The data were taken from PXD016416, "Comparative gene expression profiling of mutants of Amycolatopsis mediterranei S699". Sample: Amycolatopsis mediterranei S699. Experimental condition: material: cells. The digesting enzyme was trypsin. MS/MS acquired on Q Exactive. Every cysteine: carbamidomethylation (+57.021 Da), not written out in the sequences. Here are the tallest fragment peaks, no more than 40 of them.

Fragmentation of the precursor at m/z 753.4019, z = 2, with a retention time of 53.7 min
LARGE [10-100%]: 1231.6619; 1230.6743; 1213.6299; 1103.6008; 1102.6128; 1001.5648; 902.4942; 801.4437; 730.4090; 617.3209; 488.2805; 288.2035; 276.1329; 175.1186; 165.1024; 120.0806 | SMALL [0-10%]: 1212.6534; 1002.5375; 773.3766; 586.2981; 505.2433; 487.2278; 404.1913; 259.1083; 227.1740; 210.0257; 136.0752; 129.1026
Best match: FQQTVTAIEAELR, probability 99%
Modifications: none
Chemical formula: C66H108N18O22
Theoretical neutral mass: 1504.7886 Da
Mass error: +0.5 ppm
Explained intensity: 84%
Bonds covered: 10 of 12
From protein: Trehalose-phosphatase/glycoside hydrolase (RAM_44495, A0A9R0UDW9)
Species: Amycolatopsis mediterranei
Residues the ladder does not order: F1-Q2, A10-E11
Annotated peaks: 120.0806: immonium F, 175.1186: y1+, 259.1083: b2-NH3+, 276.1329: b2+, 288.2035: y2+, 404.1913: b3+, 487.2278: b4-H2O+, 488.2805: y4+, 505.2433: b4+, 586.2981: b5-H2O+, 617.3209: y5+, 730.4090: y6+, 801.4437: y7+, 902.4942: y8+, 1001.5648: y9+, 1102.6128: y10+, 1212.6534: y11-H2O+, 1213.6299: y11-NH3+, 1230.6743: y11+